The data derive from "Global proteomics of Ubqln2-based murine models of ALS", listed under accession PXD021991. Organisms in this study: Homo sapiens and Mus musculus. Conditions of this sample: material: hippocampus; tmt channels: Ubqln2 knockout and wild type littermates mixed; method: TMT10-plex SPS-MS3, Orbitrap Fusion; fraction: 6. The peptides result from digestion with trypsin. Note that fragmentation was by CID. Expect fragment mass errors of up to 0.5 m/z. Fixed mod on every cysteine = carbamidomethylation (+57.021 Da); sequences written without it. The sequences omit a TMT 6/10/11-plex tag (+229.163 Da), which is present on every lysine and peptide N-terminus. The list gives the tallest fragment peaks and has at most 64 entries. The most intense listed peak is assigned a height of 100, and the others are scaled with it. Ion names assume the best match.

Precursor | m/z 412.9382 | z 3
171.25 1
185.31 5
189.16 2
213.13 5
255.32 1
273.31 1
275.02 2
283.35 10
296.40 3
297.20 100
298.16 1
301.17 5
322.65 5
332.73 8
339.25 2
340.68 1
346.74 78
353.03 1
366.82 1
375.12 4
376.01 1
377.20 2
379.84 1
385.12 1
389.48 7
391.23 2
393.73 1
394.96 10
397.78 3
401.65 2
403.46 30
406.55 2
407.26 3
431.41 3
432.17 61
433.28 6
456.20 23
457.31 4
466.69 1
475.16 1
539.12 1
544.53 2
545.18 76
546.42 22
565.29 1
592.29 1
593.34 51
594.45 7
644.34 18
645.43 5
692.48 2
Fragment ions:
- 297.20: b3^2
- 322.65: y6^2
- 346.74: b4^2
- 375.12: y3
- 376.01: y3 iso1
- 403.46: b5^2
- 432.17: y4
- 433.28: y4 iso1
- 456.20: b2
- 457.31: b2 iso1
- 545.18: y5
- 593.34: b3
- 594.45: b3 iso1
- 644.34: y6
- 645.43: y6 iso1
- 692.48: b4
Sequences that fit: {"ILHVLGSIR": "high, 99%"}
Mods: only the fixed ones
Formula: C54[13C]4H102N15[15N]O13
Calculated monoisotopic mass: 1235.7917 Da
Backbone bonds with an ion: 5 of 8
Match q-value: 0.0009
Order not fixed by the main ion series: I1-L2, S7-R9